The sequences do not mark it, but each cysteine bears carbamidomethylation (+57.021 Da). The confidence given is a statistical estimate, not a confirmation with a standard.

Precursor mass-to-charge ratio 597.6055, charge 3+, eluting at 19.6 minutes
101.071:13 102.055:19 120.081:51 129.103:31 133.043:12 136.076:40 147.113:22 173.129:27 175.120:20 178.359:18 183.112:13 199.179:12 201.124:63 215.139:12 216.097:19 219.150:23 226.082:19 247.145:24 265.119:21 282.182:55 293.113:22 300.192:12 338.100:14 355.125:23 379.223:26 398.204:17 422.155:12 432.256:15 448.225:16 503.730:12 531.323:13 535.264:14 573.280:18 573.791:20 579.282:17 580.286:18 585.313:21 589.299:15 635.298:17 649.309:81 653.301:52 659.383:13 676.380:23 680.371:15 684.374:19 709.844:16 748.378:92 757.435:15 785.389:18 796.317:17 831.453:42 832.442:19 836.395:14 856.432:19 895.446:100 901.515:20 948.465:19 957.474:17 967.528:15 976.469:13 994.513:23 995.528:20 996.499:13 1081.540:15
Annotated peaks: [(147.113, "y1+ +K"), (785.389, "y6+"), (856.432, "y7+ +A"), (957.474, "y8+ +T"), (573.280, "y10++ +ST"), (653.301, "y11++ +C"), (709.844, "y12++ +L"), (129.103, "y1-H2O+"), (226.082, "b2-H2O+"), (355.125, "b3-H2O+"), (102.055, "a1+"), (216.097, "a2+"), (120.081, "imm(F)"), (133.043, "imm(C(cam))"), (136.076, "imm(Y)")]
Rank 1: ENELCSTTAYFRGDK, probability 99%
PTMs: only the fixed ones
Molecular formula: C75H115N21O28S
Error: +0.3 ppm
Backbone bonds with an ion: 7 of 14
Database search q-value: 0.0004
From protein: Prostate and testis expressed protein 4 (PATE4, P0C8F1)
Residues: 47-61
Organism: Homo sapiens
Observed mass: 1789.795 Da
Likely also present: YEELQVTVGR [z=2] - y1+ 175.120, b2+ 293.113, b3+ 422.155, y4+ 432.256, y5+ 531.323, y6+ 659.383, y8+ 901.515

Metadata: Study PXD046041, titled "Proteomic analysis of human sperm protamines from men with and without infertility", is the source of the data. Origin (species): Homo sapiens. Sample details: material: sperm; extract: acid-extracted protamines, gel bands of protamine 1 and 2. The digest was prepared with trypsin. Spectrometer: Orbitrap Fusion Lumos.